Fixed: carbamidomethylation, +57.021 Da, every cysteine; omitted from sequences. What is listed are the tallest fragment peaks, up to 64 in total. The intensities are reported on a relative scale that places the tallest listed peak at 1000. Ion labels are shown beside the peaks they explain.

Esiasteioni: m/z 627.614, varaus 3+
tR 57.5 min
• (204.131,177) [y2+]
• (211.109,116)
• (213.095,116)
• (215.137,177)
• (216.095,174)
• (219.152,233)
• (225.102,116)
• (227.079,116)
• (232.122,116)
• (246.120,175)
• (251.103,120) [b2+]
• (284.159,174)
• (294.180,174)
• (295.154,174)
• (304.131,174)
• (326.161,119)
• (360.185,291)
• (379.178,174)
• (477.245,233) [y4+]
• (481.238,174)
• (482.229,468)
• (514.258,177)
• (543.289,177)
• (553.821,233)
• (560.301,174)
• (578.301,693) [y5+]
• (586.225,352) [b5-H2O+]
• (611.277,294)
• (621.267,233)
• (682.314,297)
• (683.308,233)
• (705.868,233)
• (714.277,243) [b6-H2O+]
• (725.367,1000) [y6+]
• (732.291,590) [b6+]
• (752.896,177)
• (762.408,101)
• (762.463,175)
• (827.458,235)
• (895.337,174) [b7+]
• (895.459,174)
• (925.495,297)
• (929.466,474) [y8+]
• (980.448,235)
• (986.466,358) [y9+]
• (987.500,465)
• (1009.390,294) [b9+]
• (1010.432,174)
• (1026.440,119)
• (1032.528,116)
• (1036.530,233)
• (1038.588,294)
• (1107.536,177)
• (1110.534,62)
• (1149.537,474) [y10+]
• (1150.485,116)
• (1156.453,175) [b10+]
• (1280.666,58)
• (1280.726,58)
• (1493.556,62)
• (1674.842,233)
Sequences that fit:
1. YSHDTQYGGFFTCIGK (99%)
PTMs: only the fixed ones; Share of listed intensity explained: 38%; Backbone bonds with an ion: 9 of 15

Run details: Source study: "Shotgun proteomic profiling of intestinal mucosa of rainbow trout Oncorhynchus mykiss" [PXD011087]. The sample was prepared from Oncorhynchus mykiss. Rainbow trout were bath-exposed to Yersinia ruckeri biotype 1 (CSF007-82) or biotype 2 (A7959-11), or mock-exposed to sterile broth, and the posterior intestinal mucosa was sampled to profile proteome changes. Pools of three fish form three biological replicates per group; these runs are the information-dependent acquisition runs at 3 days post exposure. Experimental condition: material: posterior intestinal mucosa; treatment: Yersinia ruckeri biotype 2 (A7959-11) bath exposure; time: 3 days post exposure; extract: FASP tryptic digest. Protein cleavage by trypsin. Tandem mass spectra were obtained on TripleTOF 5600.